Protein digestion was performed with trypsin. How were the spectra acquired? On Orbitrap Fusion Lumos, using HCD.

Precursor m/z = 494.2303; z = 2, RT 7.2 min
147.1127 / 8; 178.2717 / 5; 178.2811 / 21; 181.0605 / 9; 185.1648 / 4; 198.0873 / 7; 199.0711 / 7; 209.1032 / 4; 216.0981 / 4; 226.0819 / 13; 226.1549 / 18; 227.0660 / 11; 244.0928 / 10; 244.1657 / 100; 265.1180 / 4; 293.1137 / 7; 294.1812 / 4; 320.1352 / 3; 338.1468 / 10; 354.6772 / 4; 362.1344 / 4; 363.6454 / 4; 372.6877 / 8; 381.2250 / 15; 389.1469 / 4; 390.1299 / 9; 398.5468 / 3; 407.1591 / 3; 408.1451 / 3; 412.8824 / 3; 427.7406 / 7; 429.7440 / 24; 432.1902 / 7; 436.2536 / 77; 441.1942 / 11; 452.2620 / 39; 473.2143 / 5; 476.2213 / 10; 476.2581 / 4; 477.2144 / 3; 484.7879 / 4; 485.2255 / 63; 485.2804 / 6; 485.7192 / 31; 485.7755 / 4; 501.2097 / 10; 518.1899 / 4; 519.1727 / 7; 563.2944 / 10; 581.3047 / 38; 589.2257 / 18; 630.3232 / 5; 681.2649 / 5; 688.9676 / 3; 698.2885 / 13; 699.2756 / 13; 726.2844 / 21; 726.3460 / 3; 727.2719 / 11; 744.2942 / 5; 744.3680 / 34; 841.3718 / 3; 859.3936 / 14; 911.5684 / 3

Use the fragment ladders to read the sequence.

From precursor m/z 494.2303 and charge 2+, the neutral mass comes to 986.446 Da.

y ladder, starting at 19.018 for water plus a proton, read from the C-terminus:
y1 147.1127: +128.0949 = K
y2 244.1657: +97.0530 = P
y3 381.2250: +137.0593 = H
y4 452.2620: +71.0370 = A
y5 581.3047: +129.0427 = E
y6 744.3680: +163.0633 = Y
y7 859.3936: +115.0256 = D
Interval from the last y ion to the full peptide (MH+): 128.06 = Q

b ladder (N-terminus first), start = proton (1.007):
b2 244.0928: +243.0855 = possibly D + Q, or E + N, or G + W
b3 407.1591: +163.0663 = Y
b 744.2942: +337.1351 = an unassigned stretch
Taking water and the last b ion from MH+ leaves 225.15 = possibly K + P

Answer: the peptide is QDYEAHPK, with calculated mass 986.446 Da.

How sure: 0.99
Fragment annotation:
y1: 147.1127
y2: 244.1657
y3: 381.2250
y4: 452.2620
y5: 581.3047
y6: 744.3680
y6++: 372.6877
y7: 859.3936
b2: 244.0928
b3: 407.1591
b6: 744.2942
y2-H2O: 226.1549
y5-H2O: 563.2944
b2-H2O: 226.0819
b2-NH3: 227.0660
b3-H2O: 389.1469
b3-NH3: 390.1299
b4-H2O: 518.1899
b4-NH3: 519.1727
b5-H2O: 589.2257
b6-H2O: 726.2844
b6-NH3: 727.2719
b6-H2O++: 363.6454
a2: 216.0981
prec-H2O++: 485.2255
prec-NH3++: 485.7192
int(AH): 209.1032
int(YE-CO): 265.1180
int(YE): 293.1137
int(EAH-H2O): 320.1352
int(EAH): 338.1468
int(YEAH): 501.2097